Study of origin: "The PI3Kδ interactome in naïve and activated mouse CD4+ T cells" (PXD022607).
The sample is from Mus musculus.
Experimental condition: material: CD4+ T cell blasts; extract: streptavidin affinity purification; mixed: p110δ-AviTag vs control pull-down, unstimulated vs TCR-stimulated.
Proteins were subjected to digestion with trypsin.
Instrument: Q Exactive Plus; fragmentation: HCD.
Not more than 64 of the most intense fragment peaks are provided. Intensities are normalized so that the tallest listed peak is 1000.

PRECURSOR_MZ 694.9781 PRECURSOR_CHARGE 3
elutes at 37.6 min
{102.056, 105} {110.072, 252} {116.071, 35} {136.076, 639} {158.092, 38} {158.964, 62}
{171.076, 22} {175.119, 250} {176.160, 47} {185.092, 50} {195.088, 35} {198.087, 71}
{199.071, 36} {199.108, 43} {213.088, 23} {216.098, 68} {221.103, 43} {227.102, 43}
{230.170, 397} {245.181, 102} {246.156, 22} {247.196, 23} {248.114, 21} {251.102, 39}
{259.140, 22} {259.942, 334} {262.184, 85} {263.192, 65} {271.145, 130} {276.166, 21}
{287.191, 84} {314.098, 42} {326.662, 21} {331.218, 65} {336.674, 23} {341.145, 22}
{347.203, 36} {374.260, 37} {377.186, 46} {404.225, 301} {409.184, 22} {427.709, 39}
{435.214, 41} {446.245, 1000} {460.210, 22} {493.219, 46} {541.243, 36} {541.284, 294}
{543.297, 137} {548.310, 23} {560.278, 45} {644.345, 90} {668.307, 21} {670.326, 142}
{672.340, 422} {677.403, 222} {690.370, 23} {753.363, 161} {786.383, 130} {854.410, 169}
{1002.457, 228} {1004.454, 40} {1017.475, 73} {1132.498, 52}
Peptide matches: {"(tmt)-TDPENTDYTM(ox)EHGATR": "confident, 99%"}
Calculated monoisotopic mass: 2081.9163 Da | Precursor mass error: -1.8 ppm | Explained intensity: 77% | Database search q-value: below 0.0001 | Species: Mus musculus | Observed mass: 2081.912 Da | Residues the ladder does not order: T6-D7, Y8-T9
Interpreted peaks: imm(E) at 102.056 | imm(H) at 110.072 | imm(Y) at 136.076 | y1-NH3 at 158.092 | y1 at 175.119 | int DP-CO at 185.092 | int HG at 195.088 | int NT-H2O at 198.087 | int PE-CO at 199.108 | int DP at 213.088 | int NT at 216.098 | int PE at 227.102 | tag ion at 230.170 | y2-NH3 at 259.140 | y5(2+) at 271.145 | y2 at 276.166 | y6-H2O(2+) at 326.662 | b1 at 331.218 | int PEN at 341.145 | y3 at 347.203 | y7-CH4SO(2+) at 377.186 | y4 at 404.225 | y7(2+) at 409.184 | b2 at 446.245 | y9(2+) at 541.243 | y5 at 541.284 | b3 at 543.297 | a4 at 644.345 | y6 at 670.326 | b4 at 672.340 | y7-CH4SO at 753.363 | b5 at 786.383 | y8-CH4SO at 854.410 | b7 at 1002.457 | y9-CH4SO at 1017.475 | y10-CH4SO at 1132.498